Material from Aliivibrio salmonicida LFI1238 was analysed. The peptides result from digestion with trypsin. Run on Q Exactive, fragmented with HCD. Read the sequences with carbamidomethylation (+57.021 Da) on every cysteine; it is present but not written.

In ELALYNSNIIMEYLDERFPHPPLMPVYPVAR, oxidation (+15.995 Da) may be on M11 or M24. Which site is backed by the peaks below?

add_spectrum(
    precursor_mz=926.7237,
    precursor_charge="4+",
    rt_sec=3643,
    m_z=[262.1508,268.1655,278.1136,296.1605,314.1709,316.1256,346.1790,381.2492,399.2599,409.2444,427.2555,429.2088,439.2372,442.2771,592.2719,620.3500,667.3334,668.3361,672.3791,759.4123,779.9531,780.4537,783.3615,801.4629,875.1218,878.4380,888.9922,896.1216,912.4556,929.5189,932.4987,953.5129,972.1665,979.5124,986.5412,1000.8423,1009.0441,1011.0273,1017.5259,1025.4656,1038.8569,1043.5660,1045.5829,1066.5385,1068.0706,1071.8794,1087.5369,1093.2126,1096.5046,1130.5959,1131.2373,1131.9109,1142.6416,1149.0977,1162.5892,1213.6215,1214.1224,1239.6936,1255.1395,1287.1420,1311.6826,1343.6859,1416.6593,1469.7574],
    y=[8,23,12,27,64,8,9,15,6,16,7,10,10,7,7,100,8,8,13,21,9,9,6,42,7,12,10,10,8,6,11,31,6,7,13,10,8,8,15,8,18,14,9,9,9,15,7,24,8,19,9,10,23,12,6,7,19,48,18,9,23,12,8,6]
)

The modification resides on M11; written in full, ELALYNSNIIM[Oxidation]EYLDERFPHPPLMPVYPVAR. A fit to y11^2 at 620.3500, y16^2 at 953.5129 and y11 at 1239.6936 is obtained with M11 and not with M24.

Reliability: 0.99
Peak labels: {"268.1655": "PVA internal", "278.1136": "YN internal", "296.1605": "b3-H2O", "314.1709": "b3", "316.1256": "NSN internal", "399.2599": "a4", "409.2444": "b4-H2O", "427.2555": "b4", "429.2088": "NSNI internal", "439.2372": "PPLM internal", "442.2771": "y4", "620.3500": "y11^2", "801.4629": "y7", "888.9922": "y15^2", "896.1216": "y22^3", "932.4987": "y8", "953.5129": "y16^2", "1011.0273": "y17^2", "1038.8569": "y26^3", "1045.5829": "y9", "1093.2126": "y27^3", "1142.6416": "y10", "1149.0977": "y19^2", "1213.6215": "y20^2", "1214.1224": "y20^2 13C", "1239.6936": "y11", "1255.1395": "y21-CH4SO^2", "1287.1420": "y21^2", "1311.6826": "y22-CH4SO^2", "1343.6859": "y22^2"}